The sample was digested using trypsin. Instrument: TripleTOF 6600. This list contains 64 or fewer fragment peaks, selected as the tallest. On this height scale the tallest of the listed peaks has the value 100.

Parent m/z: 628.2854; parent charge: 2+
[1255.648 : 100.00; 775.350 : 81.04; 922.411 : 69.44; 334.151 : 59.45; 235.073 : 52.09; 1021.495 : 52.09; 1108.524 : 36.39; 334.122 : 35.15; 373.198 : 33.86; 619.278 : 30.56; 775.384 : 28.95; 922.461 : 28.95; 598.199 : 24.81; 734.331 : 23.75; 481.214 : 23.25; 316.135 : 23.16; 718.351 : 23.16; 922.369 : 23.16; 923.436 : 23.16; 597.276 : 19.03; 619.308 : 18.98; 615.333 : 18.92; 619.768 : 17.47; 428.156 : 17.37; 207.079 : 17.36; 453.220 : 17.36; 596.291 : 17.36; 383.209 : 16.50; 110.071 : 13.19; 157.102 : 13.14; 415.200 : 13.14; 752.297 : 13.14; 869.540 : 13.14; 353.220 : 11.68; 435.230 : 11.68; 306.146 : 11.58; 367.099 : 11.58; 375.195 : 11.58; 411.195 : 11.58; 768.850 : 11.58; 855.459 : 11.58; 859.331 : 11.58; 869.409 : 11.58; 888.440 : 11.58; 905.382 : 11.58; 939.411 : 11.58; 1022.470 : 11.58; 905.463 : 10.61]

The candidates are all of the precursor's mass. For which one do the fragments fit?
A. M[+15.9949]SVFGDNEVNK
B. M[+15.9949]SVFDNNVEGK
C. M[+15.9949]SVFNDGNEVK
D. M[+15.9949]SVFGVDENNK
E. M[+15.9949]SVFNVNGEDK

Select D (M[+15.9949]SVFGVDENNK).

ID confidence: 99%
Marked peaks: 207.079: a2+ | 235.073: b2+ | 306.146: a3+ | 316.135: b3-H2O+ | 375.195: y3+ | 481.214: b4+ | 619.278: y5+ | 619.768: prec-NH3++ | 718.351: y6+ | 734.331: b7-H2O+ | 775.350: y7+ | 905.382: y8-NH3+ | 922.411: y8+ | 1021.495: y9+ | 1108.524: y10+